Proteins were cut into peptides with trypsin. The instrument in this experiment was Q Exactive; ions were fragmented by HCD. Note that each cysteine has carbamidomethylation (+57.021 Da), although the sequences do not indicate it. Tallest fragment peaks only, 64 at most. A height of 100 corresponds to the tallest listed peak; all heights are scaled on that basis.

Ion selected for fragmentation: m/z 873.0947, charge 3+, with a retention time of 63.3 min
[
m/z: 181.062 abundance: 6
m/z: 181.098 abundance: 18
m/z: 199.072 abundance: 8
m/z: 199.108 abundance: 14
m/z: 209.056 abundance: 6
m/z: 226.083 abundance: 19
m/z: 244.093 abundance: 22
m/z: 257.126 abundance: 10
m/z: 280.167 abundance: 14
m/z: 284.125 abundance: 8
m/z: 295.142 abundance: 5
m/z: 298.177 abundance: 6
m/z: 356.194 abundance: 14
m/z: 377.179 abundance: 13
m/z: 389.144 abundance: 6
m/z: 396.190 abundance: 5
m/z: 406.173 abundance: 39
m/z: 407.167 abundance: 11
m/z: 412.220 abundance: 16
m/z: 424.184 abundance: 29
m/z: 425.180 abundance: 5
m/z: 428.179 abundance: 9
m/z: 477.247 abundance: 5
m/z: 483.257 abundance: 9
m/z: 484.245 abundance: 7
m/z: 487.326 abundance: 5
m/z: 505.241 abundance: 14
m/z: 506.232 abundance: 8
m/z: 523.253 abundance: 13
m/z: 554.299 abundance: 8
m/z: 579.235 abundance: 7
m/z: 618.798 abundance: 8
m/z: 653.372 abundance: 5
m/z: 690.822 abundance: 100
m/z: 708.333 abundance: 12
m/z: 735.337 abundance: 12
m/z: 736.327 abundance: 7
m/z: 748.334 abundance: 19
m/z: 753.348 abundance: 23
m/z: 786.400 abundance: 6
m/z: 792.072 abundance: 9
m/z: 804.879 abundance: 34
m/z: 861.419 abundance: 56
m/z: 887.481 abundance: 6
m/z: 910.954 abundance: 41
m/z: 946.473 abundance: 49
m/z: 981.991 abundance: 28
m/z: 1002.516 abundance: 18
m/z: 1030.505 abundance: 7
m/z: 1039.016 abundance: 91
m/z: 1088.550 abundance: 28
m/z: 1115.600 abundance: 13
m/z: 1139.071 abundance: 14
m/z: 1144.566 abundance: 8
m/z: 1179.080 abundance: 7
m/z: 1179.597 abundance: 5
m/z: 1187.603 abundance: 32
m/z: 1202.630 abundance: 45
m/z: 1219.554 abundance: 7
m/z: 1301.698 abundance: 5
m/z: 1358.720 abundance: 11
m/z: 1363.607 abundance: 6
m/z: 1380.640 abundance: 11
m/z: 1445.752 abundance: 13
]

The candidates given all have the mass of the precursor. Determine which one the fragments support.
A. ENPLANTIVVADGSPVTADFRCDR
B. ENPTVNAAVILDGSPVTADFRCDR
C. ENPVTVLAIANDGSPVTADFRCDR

Option B. Matched fragment ions of the b and y series: 9 for A, 16 for B and 10 for C.

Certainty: firm, 99%
Peak labels:
ion	m/z
internal PT-H2O	181.098
internal PT	199.108
b2-H2O	226.083
b2	244.093
internal NAA	257.126
internal PTV-H2O	280.167
internal PTV	298.177
internal VNAA	356.194
y5++	377.179
internal NPTV	412.220
b4-H2O	424.184
internal PTVNA	483.257
internal PVTAD	484.245
b5-H2O	523.253
internal DFRC	579.235
y10++	618.798
y12++	690.822
b7-H2O	708.333
y5-H2O	735.337
y5-NH3	736.327
y13++	748.334
y5	753.348
y22+++	792.072
y14++	804.879
y15++	861.419
y16++	910.954
y17++	946.473
y18++	981.991
y19-NH3++	1030.505
y19++	1039.016
y20++	1088.550
y21++	1139.071
y22-NH3++	1179.080
y22++	1187.603
y10-NH3	1219.554
y12-NH3	1363.607
y12	1380.640